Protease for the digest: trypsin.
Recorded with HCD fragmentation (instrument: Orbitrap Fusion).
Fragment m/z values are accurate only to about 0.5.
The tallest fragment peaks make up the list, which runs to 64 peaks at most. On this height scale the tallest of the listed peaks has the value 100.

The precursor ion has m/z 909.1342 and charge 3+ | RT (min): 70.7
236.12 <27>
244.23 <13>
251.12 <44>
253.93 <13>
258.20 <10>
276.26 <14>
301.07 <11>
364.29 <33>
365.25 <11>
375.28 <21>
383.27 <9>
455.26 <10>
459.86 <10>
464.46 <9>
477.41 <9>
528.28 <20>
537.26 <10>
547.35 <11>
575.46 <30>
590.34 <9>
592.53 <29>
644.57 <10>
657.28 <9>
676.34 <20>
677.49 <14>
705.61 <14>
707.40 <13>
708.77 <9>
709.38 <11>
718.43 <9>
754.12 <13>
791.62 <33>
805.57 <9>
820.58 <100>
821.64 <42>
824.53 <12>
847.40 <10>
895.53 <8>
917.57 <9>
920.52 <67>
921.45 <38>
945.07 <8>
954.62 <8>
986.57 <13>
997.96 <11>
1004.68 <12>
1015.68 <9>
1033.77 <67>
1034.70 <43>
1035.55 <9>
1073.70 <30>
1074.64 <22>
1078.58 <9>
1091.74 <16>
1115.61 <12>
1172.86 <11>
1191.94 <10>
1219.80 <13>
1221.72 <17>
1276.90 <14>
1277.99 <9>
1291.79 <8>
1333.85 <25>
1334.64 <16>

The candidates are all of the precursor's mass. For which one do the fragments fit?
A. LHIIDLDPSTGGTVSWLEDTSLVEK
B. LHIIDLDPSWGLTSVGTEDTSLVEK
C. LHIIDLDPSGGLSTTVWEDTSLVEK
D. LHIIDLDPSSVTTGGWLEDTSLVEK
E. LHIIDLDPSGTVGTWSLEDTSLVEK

Answer: D
A count of matched b and y ions gives 19 for A, 17 for B, 15 for C, 23 for D and 17 for E.

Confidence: 0.99
Identified fragments:
276.26  y2
375.28  y3
575.46  y5
676.34  y6
791.62  y7
920.52  y8
1033.77  y9
1219.80  y10
1276.90  y11
1333.85  y12
251.12  b2
364.29  b3
477.41  b4
592.53  b5
705.61  b6
820.58  b7
917.57  b8
1004.68  b9
1091.74  b10
1291.79  b12
754.12  b15++
847.40  b16++
258.20  y2-H2O
1015.68  y9-H2O
986.57  b9-H2O
1073.70  b10-H2O
1172.86  y22-H2O++ or b11-H2O
365.25  b3 isotope
821.64  b7 isotope
921.45  y8 isotope
1034.70  y9 isotope
1074.64  b10-H2O isotope
1277.99  y11 isotope